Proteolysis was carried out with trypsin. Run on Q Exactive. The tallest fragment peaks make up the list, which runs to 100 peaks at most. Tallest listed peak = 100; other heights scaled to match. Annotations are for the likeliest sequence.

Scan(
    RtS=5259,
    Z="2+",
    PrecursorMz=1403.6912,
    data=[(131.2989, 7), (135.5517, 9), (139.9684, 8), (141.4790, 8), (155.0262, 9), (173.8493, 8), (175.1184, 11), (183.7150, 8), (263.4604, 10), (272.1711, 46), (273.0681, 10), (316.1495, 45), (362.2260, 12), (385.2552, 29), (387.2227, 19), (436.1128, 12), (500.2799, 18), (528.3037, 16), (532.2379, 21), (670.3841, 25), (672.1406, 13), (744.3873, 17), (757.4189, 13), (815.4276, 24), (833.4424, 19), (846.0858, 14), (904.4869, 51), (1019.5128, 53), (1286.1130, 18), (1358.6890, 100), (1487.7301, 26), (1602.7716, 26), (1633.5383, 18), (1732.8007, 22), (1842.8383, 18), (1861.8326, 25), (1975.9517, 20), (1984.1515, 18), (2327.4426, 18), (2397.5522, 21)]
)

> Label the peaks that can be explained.
y1+ +R (175.1184), y2+ +P (272.1711), y3+ +I (385.2552), y4+ +D (500.2799), y6+ +GL (670.3841), y7+ +S (757.4189), y8+ +F (904.4869), y9+ +D (1019.5128), y12+ +PEI (1358.6890), y13+ +E (1487.7301), y14+ +D (1602.7716), b3+ +VTD (316.1495), b5+ +VI (528.3037), b8+ +SFA (833.4424), y16-H2O+ (1842.8383), b8-H2O+ (815.4276)

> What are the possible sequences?
VTDVISFALEEDEPEIDFSGLDIPR
Reliability: firm
Not ruled out: -

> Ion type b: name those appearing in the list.
b3, b5 and b8.